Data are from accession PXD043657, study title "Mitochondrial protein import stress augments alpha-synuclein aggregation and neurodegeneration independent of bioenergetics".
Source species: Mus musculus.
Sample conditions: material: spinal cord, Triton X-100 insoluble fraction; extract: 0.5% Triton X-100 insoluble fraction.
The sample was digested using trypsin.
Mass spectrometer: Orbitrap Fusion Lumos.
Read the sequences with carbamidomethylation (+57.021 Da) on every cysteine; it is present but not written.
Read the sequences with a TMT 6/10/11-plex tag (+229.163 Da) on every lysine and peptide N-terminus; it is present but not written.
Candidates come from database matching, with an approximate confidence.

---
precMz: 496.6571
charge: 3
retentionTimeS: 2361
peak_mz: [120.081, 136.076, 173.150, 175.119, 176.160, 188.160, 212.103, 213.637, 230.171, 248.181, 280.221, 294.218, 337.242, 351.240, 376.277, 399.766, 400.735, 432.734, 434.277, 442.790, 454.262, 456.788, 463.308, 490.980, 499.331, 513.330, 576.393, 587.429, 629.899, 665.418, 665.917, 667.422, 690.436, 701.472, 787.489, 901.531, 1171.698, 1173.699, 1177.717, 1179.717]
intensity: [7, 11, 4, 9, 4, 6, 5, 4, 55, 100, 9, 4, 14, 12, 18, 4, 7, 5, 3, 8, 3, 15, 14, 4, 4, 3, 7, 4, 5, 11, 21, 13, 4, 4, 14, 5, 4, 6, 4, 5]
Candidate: KNPNLSK, probability 99%
PTMs: only the fixed ones | Formula: C58[13C]12H121N14[15N]3O17 | Calculated monoisotopic mass: 1486.9440 Da | Intensity explained: 38% | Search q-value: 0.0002 | From protein: 26S proteasome non-ATPase regulatory subunit 8 (Psmd8, Q9CX56) | Order not shown by the fragments: none
Ions assigned:
* 230.171 = whole tag
* 294.218 = b_1^2
* 351.240 = b_2^2
* 376.277 = y_1
* 399.766 = b_3^2
* 456.788 = b_4^2
* 463.308 = y_2
* 490.980 = p-17^3
* 513.330 = b_5^2
* 576.393 = y_3
* 587.429 = b_1
* 690.436 = y_4
* 701.472 = b_2
* 787.489 = y_5
* 901.531 = y_6